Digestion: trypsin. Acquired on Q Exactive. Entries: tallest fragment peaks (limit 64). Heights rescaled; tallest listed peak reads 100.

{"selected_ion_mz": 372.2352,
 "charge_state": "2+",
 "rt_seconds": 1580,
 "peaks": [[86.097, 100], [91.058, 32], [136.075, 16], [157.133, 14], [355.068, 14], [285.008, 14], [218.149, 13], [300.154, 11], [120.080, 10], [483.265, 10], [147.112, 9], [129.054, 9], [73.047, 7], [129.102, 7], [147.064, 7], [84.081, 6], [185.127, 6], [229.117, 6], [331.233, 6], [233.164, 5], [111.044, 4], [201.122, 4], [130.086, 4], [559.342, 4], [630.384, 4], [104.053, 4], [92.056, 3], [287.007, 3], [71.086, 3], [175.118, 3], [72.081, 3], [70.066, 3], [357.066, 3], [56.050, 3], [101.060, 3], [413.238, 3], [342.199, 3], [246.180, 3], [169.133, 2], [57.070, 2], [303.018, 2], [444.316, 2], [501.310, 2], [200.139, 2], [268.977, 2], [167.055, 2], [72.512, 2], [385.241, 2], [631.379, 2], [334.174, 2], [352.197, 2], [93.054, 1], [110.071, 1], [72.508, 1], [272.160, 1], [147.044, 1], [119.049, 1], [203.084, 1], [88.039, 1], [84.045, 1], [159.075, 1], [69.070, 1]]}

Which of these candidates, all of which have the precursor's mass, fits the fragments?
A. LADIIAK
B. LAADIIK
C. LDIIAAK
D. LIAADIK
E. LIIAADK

A, that is, LADIIAK. Ion matches (b and y): 9 for A, 4 for B, 5 for C, 2 for D and 2 for E.

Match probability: 95%
Other possibilities: LADLLAK (5%)
Fragment ions for the first candidate: y(1) = 147.112 | y(2) = 218.149 | y(3) = 331.233 | y(4) = 444.316 | y(5) = 559.342 | y(6) = 630.384 | b(2) = 185.127 | b(3) = 300.154 | b(4) = 413.238 | y(1)-H2O = 129.102 | y(1)-NH3 = 130.086 | y(2)-H2O = 200.139 | y(2)-NH3 = 201.122 | a(2) = 157.133 | a(3) = 272.160 | a(4) = 385.241 | internal-DI = 229.117 | internal-DII = 342.199 | imm K-NH3 = 84.081 | imm L/I = 86.097 | imm D = 88.039